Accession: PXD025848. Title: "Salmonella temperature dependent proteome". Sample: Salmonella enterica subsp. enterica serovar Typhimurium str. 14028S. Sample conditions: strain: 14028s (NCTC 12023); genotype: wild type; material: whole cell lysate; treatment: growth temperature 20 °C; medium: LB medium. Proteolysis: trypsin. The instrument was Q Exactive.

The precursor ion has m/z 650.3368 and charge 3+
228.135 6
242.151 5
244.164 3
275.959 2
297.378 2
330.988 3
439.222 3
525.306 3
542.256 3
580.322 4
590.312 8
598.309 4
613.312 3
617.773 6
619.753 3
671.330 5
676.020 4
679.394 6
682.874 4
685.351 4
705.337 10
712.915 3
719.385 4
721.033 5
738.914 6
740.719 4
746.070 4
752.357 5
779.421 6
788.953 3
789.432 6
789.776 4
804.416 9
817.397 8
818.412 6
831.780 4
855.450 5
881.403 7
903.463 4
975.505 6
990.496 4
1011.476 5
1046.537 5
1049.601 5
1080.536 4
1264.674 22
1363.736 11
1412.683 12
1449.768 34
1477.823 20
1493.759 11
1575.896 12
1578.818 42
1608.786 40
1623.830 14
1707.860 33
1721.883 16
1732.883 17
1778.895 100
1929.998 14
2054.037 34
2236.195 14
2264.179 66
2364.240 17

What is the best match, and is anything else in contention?
GLAEEGYRVAVVDIQSDK (firm)

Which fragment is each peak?
y5+: 590.31
y6+: 705.34
y7+: 804.42
y8+: 903.46
y13+: 1449.77
y14+: 1578.82
y15+: 1707.86
y16+: 1778.90
b3+: 242.15
b9+: 975.51
b10+: 1046.54
b13-H2O++: 671.33

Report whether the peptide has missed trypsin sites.
1 missed: after R8.

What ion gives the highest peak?
You are looking at y16+ at m/z 1778.895, which corresponds to the last 16 residues (AEEGYRVAVVDIQSDK), charge 1+.

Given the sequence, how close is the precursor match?
Error -0.8 ppm vs. calculated m/z 650.3373.

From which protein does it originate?
Sorbitol-6-phosphate dehydrogenase (srlD, A0A0F6B5P5, Salmonella typhimurium), residues 21 to 38 (other genes whose proteins hold it: 8).